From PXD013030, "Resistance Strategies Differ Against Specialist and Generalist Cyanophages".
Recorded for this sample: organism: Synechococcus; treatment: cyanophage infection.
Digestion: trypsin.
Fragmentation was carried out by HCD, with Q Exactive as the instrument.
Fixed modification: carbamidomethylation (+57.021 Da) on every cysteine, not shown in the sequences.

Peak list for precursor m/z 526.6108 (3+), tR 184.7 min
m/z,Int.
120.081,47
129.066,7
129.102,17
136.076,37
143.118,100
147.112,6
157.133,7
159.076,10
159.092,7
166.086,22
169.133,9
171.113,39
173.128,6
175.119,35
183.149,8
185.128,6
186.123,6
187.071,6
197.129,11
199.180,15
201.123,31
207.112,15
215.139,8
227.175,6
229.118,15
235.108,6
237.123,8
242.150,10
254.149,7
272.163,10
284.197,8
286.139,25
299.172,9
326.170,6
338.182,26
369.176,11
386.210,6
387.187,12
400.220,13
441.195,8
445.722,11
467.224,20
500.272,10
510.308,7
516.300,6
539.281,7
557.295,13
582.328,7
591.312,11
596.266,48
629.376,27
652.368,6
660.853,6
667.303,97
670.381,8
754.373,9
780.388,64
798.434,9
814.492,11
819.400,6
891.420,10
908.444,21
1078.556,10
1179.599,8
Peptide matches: {"GLDLTGLQIAEEYR": 0.50, "GLDITGLQIAEEYR": 0.50}
Leucine and isoleucine cannot be told apart here.
Matched peaks under the best match: a2 at 143.118, y5 at 667.303, y6 at 780.388, y4 at 596.266, b2 at 171.113, immonium Y at 136.076, y1 at 175.119, int LD-CO at 201.123, y2 at 338.182, b3 at 286.139, y7 at 908.444, y3 at 467.224, int LD at 229.118, int TGLQ at 400.220, b6 at 557.295, int DLTG at 387.187, y7-H2O++ at 445.722, int LT-H2O at 197.129, y7-NH3 at 891.420, int LQ at 242.150, int TG at 159.076, y9 at 1078.556, b5 at 500.272, b8 at 798.434, int GLQ at 299.172, int LT at 215.139, y10 at 1179.599, b7 at 670.381, int IA-CO at 157.133, b6-H2O at 539.281, int IA at 185.128, b7-H2O at 652.368